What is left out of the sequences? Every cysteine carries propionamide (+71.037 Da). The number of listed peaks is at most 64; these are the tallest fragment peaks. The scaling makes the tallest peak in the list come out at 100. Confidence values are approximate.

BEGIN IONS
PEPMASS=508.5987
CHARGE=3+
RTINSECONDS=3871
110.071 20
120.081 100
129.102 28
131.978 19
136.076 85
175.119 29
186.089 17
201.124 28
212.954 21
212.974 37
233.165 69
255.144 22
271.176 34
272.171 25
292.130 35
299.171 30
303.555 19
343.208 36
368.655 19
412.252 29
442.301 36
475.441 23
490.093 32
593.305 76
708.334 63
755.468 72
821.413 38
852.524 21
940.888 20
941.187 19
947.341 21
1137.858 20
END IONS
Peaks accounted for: y1 (175.119) | y2 (272.171) | y3 (343.208) | y5 (593.305) | y6 (708.334) | y7 (821.413) | b3 (186.089) | b4 (299.171) | b5 (412.252) | y2-NH3 (255.144) | a4 (271.176) | immonium Y (136.076)
Call: AGGLIYQLDSYAPR
Est. probability: 99%
Alternative assignments: none in contention
Mods: none; Cleavages seen: 9 of 13; Species: Bos taurus; Stretches of unproven order: A1-G3, Y6-Q7, S10-Y11

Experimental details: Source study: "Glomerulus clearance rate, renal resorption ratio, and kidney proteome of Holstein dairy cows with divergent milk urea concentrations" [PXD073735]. Sample from Bos taurus. The study asks why Holstein dairy cows with high milk urea concentrations have lower renal clearance of urea, uric acid and creatinine. It compares renal clearance and the kidney cortex and medulla proteome of 9 high-milk-urea cows with 9 low-milk-urea cows kept on the same diet. Sample details: strain: German Holstein; material: kidney cortex and medulla; medium: total mixed ration, 15% crude protein. The protein sample was treated with trypsin for digestion. Spectra from Q Exactive HF.